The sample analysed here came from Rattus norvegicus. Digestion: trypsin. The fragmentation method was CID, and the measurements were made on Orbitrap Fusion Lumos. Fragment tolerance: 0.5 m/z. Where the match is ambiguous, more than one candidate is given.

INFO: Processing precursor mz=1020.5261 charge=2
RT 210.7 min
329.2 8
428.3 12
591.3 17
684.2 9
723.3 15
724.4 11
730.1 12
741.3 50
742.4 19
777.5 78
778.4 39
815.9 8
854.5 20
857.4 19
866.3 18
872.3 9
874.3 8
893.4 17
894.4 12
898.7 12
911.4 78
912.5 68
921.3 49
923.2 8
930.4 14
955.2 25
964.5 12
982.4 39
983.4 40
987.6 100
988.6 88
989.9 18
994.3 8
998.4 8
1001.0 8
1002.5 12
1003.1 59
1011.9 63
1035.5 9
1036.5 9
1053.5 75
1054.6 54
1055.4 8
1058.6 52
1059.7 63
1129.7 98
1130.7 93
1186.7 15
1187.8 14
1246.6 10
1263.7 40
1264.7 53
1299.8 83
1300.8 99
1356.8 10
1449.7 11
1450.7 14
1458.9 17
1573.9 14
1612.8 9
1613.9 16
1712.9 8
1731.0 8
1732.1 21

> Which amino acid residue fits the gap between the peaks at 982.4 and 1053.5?
Measured gap 71.1 versus residue mass 71.0: a match to alanine (A).

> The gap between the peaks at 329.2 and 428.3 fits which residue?
The peaks are 99.1 apart, matching valine (V) with residue mass 99.1.

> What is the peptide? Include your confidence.
1. (+229.16)-VVYGEPIAAGLGTDGTQY - 99%

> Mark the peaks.
987.6 = b7, 1129.7 = b9, 1299.8 = b11, 911.4 = y9, 777.5 = b5, 1053.5 = y11, 1011.9 = precursor-H2O++, 1054.6 = y11 isotope, 1058.6 = b8, 741.3 = y7, 1263.7 = y13, 982.4 = y10, 778.4 = b5 isotope, 854.5 = y8, 742.4 = y7 isotope, 591.3 = b3, 893.4 = y9-H2O, 723.3 = y7-H2O, 1186.7 = b10, 428.3 = b2, 964.5 = y10-H2O, 1449.7 = y15, 1246.6 = y13-NH3, 1356.8 = b12, 1035.5 = y11-H2O, 684.2 = y6, 1612.8 = y16, 329.2 = b1, 1731.0 = b16, 1712.9 = b16-H2O

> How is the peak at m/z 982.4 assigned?
m/z 982.4 is assigned as y10, that is, the last 10 residues (AGLGTDGTQY), charge 1+.